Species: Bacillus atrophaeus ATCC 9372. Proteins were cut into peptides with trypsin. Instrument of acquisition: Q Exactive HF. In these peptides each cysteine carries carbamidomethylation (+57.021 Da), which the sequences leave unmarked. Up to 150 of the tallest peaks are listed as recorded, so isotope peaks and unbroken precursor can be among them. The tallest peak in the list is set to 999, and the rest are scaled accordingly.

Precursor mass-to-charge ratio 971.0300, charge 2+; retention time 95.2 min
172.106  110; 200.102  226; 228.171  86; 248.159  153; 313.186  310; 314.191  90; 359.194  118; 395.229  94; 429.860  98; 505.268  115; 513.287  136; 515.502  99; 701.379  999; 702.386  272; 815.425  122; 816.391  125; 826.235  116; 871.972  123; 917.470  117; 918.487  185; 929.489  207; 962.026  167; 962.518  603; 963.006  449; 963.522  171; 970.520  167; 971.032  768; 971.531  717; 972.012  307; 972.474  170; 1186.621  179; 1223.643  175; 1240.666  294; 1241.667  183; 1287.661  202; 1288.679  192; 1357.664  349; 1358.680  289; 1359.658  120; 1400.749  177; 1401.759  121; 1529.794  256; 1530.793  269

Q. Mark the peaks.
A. y2+ +TK = 248.159, y4+ +QE = 505.268, y6+ +PV = 701.379, y7+ +D = 816.391, y8+ +L = 929.489, y10+ +EK = 1186.621, y11+ +T = 1287.661, y12+ +L = 1400.749, y13+ +E = 1529.794, b2+ +QA = 200.102, b3+ +L = 313.186, b11+ = 1240.666, y3-H2O+ = 359.194, b4-NH3+ = 395.229, b11-NH3+ = 1223.643, a2+ = 172.106, prec-H2O++ = 962.026, prec-NH3++ = 962.518, prec++ = 971.032, b3+ isotope = 314.191, y6+ isotope = 702.386, prec++ isotope = 971.531, b11+ isotope = 1241.667, y12+ isotope = 1401.759, y13+ isotope = 1530.793

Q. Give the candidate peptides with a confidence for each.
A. QALVELTEKLDPVQETK - very high, 99%